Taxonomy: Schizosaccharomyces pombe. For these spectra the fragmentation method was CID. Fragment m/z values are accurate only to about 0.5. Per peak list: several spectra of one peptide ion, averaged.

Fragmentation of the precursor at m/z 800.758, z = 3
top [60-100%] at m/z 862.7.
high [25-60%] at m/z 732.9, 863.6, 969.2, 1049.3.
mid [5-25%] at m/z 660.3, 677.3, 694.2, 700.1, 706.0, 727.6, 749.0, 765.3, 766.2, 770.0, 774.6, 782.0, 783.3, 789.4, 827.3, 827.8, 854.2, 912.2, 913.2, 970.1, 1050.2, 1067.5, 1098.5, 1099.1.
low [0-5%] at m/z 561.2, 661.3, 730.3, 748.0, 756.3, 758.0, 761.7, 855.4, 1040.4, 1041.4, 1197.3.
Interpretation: GFVC[Carbamidomethyl]NVANQGLFVTIGHNLIAR
ID confidence: 90%
Modified residues: carbamidomethylation on C4
Calculated mass: 2399.2532 Da
Intensity explained: 63%
Bond coverage: 9 of 21
Ion assignments: {"y13^2": 706.0, "y14^2": 770.0, "y15^2": 827.3, "y16^2": 862.7, "y17^2": 912.2, "y18^2": 969.2, "y19^2": 1049.3, "y19^3": 700.1, "y20^2": 1098.5, "y20^3": 732.9, "y21^3": 782.0, "b6": 677.3, "b5-NH3": 561.2, "b6-NH3": 660.3, "b7-H2O": 730.3, "b6-NH3 isotope": 661.3}